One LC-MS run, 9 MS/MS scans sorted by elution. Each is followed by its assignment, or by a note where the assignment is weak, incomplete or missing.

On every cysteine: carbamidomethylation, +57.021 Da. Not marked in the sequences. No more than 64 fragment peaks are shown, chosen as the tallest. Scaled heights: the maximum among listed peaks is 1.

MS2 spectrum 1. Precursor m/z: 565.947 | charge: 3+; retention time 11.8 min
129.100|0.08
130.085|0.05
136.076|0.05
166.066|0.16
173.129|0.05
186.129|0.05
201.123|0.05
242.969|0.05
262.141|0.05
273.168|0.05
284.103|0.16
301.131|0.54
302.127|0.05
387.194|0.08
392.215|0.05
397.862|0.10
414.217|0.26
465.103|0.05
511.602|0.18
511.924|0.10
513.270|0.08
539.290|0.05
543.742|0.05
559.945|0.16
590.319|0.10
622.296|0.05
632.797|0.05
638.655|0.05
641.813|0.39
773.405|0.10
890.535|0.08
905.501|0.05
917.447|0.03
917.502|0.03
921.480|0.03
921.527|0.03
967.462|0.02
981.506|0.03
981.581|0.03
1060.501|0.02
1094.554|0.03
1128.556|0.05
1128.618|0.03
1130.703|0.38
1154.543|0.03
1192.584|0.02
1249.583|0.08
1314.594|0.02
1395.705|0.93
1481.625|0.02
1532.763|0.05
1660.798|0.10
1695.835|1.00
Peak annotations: 392.215 is y4, 590.319 is y6 +PT, 1094.554 is y10, 641.813 is y12^2 +GM, 1395.705 is y13 +L, 1532.763 is y14 +H, 301.131 is b2 +YH, 414.217 is b3 +L, 130.085 is y1-NH3, 632.797 is y12-H2O^2, 559.945 is precursor-H2O^3, 1695.835 is precursor, 136.076 is immonium Y
Possible identities:
  YHLGMNYARPTTSGK - 0.90
Explained intensity: 57%

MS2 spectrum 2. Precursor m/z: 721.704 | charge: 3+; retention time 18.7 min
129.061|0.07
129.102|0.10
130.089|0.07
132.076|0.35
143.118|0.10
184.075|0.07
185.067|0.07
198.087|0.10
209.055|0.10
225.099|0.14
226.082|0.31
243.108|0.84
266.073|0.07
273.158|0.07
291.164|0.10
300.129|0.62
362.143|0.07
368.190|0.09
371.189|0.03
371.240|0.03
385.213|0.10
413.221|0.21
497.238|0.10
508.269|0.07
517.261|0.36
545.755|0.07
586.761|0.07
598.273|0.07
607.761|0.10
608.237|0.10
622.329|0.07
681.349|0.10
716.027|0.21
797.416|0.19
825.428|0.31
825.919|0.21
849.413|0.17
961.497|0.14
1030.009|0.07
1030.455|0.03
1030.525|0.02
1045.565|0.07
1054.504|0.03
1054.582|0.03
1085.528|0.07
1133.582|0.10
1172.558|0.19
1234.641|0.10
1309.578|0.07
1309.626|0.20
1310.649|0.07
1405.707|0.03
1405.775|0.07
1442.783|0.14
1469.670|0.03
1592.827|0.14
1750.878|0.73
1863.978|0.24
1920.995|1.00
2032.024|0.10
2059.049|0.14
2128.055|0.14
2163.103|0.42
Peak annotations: 291.164 is y3 +GSK, 517.261 is y5 +PE, 849.413 is y8 +QGF, 1085.528 is y10 +HV, 1172.558 is y11 +S, 1309.626 is y12 +H, 1592.827 is y15 +GLL, 825.428 is y16^2 +G, 1750.878 is y17 +T, 1863.978 is y18 +L, 1920.995 is y19 +G, 243.108 is b2 +NQ, 300.129 is b3 +G, 413.221 is b4 +L, 129.102 is y1-H2O, 130.089 is y1-NH3, 273.158 is y3-H2O, 1405.707 is y13-NH3, 2032.024 is y20-NH3, 225.099 is b2-H2O, 226.082 is b2-NH3, 497.238 is b5-NH3, 716.027 is precursor-NH3^3, 2163.103 is precursor
Possible identities:
  NQGLTGGLLHSHVQGFPEGSK - 0.99
Explained intensity: 65%

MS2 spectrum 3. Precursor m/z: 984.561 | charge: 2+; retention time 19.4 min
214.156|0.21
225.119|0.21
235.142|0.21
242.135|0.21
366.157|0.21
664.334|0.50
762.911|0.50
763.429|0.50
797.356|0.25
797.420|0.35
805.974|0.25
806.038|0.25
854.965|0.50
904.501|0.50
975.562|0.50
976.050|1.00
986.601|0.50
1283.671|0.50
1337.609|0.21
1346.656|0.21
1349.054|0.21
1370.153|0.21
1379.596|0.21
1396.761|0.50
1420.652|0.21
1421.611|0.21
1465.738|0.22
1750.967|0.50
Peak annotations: 1283.671 is b12, 1396.761 is b13 +I, 762.911 is b14^2 +Q, 1750.967 is b16 +II, 975.562 is precursor-H2O^2, 976.050 is precursor-NH3^2
Possible identities:
  AIREVLGEDGKDIQIIAK - 0.60

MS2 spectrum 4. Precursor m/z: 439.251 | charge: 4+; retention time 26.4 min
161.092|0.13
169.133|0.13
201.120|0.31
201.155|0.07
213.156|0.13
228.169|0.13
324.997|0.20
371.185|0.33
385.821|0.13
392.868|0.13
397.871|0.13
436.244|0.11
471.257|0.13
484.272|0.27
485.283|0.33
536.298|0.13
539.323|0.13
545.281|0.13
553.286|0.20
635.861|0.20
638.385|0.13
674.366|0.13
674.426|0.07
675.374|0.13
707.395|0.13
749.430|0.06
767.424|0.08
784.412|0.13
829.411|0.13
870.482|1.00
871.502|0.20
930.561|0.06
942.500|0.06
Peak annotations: 674.366 is y5, 870.482 is y7 +PV, 485.283 is y8^2 +V, 635.861 is y11^2 +IST, 484.272 is b5, 767.424 is b8-H2O, 201.120 is a2
Possible identities:
  DLAAIISTVPVDQQKR - 0.90
Explained intensity: 40%

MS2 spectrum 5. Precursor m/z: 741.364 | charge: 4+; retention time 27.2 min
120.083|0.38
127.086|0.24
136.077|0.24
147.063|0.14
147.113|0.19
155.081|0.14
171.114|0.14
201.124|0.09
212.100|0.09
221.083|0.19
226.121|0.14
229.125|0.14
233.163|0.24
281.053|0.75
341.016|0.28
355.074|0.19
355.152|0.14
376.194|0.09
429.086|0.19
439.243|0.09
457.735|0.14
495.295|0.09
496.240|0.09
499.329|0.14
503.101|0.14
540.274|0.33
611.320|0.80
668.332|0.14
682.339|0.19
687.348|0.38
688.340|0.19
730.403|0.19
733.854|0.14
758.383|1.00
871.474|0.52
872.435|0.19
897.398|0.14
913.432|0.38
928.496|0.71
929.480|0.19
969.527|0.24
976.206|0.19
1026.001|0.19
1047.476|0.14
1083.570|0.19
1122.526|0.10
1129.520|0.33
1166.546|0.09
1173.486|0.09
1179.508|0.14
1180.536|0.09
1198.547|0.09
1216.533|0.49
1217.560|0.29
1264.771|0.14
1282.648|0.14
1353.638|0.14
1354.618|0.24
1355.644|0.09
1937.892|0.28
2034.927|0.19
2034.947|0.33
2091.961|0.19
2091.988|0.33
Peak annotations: 540.274 is y4, 687.348 is y5 +F, 1129.520 is y9, 733.854 is y12^2 +LHS, 1937.892 is y17, 2034.947 is y18 +P, 2091.961 is y19 +G, 611.320 is b5, 758.383 is b6 +F, 871.474 is b7 +I, 928.496 is b8 +G, 1282.648 is b12, 1198.547 is y10-H2O, 127.086 is internal GP-CO, 155.081 is internal GP, 171.114 is internal IG, 226.121 is internal PGA, 120.083 is immonium F, 136.077 is immonium Y
Possible identities:
  KGYVYFIGPGAEVDLHSSEPEFTTYR - 0.90
Explained intensity: 44%

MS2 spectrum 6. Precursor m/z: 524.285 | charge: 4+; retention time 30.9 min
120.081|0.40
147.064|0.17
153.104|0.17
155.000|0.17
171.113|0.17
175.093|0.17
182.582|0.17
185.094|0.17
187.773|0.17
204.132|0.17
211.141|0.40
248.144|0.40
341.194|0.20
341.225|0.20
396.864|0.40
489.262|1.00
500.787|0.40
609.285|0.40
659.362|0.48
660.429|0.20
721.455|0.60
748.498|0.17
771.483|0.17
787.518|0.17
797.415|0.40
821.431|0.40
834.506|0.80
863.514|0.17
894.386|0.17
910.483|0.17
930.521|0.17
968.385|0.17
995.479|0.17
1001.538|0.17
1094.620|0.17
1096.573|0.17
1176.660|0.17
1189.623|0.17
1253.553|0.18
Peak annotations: 489.262 is y4, 659.362 is y6 +GI, 500.787 is y9^2 +PMI, 171.113 is b2 +AV, 797.415 is b8, 910.483 is b9 +I, 153.104 is b2-H2O
Possible identities:
  AVLEASPEIPSPMIGIVENK - 0.90
Explained intensity: 26%

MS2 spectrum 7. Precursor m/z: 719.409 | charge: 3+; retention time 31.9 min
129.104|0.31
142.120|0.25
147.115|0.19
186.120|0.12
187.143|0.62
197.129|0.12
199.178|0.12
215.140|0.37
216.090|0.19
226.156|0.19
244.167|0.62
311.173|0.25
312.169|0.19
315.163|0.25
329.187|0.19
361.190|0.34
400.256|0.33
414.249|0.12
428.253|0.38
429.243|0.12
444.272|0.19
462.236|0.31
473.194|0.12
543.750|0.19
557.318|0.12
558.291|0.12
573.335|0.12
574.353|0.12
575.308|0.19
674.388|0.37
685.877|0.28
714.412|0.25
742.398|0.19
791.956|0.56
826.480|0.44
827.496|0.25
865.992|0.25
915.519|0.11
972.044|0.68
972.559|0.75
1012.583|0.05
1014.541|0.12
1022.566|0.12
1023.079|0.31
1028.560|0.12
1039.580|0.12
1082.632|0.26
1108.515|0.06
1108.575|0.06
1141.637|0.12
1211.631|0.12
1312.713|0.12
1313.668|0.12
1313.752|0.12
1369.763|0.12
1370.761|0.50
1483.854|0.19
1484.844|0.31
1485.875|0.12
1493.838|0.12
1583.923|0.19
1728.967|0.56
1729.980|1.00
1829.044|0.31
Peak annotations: 147.115 is y1 +K, 244.167 is y2 +P, 826.480 is y7, 1082.632 is y10 +AGK, 1312.713 is y12 +TE, 1369.763 is y13 +G, 1728.967 is y16 +FVI, 215.140 is b2 +LT, 329.187 is b3 +N, 428.253 is b4 +V, 575.308 is b5 +F, 674.388 is b6 +V, 714.412 is b14^2, 129.104 is y1-H2O, 226.156 is y2-H2O, 197.129 is b2-H2O, 311.173 is b3-H2O, 557.318 is b5-H2O, 558.291 is b5-NH3, 187.143 is a2, 400.256 is a4, 361.190 is internal NVF, 462.236 is internal TNVF, 1729.980 is y16 iso1
Possible identities:
  LTNVFVIGTEAGKPWVSLPK - 0.99
Explained intensity: 48%

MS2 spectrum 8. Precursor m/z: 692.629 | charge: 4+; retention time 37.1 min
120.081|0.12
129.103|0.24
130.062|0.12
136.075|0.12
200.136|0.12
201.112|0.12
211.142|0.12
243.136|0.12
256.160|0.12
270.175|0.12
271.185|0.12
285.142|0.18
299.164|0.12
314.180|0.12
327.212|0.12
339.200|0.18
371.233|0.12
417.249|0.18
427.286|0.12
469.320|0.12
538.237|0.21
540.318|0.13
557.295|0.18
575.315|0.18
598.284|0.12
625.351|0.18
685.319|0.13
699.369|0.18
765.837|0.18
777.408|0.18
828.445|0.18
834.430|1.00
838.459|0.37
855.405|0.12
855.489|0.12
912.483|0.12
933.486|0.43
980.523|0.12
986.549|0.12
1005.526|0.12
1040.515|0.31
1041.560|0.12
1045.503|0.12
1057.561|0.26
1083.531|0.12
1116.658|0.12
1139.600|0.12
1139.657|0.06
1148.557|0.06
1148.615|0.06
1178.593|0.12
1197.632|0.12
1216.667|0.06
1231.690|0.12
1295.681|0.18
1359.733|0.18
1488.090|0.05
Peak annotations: 417.249 is y4, 575.315 is y6 +AS, 777.408 is y8 +TT, 834.430 is y9 +G, 933.486 is y10 +V, 1359.733 is y16, 557.295 is b6, 699.369 is b8 +AA, 912.483 is b11 +GVG, 1139.600 is b14 +AGV, 1295.681 is b16 +GV, 1057.561 is y12-H2O, 855.489 is y20-H2O^2, 1178.593 is b15-H2O, 129.103 is a2
Possible identities:
  GVLDATAAGVGAGVGVIGAGVAAVGTTASGVNK - 0.90
Explained intensity: 40%

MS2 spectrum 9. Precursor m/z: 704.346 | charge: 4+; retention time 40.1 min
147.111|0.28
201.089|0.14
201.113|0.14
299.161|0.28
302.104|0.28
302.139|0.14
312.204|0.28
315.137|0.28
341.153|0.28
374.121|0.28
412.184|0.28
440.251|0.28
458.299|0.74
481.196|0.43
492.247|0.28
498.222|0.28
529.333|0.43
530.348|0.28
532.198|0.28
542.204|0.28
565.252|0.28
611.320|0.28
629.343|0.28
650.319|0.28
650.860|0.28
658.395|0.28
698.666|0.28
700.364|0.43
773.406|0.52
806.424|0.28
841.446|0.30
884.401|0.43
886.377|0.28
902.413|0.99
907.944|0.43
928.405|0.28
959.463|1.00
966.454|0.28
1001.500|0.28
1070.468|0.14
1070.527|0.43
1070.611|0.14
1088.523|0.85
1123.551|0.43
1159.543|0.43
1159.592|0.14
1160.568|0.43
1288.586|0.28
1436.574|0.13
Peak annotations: 147.111 is y1 +K, 458.299 is y4 +PTL, 529.333 is y5 +A, 773.406 is y7 +DE, 959.463 is y9 +GE, 1088.523 is y10 +E, 1159.543 is y11 +A, 1288.586 is y12 +E, 700.364 is b8, 902.413 is b10 +DS, 1001.500 is b11 +V, 412.184 is b5-NH3, 498.222 is b6-H2O, 611.320 is b7-H2O, 884.401 is b10-H2O, 374.121 is internal EDE
Possible identities:
  QTGAASLADSVLNALNEAEGEDEAPTLK - 0.90
Explained intensity: 46%

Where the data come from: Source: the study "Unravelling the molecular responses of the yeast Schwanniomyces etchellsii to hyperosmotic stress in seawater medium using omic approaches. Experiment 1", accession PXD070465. Protease used: trypsin. Source instrument: TripleTOF 6600+.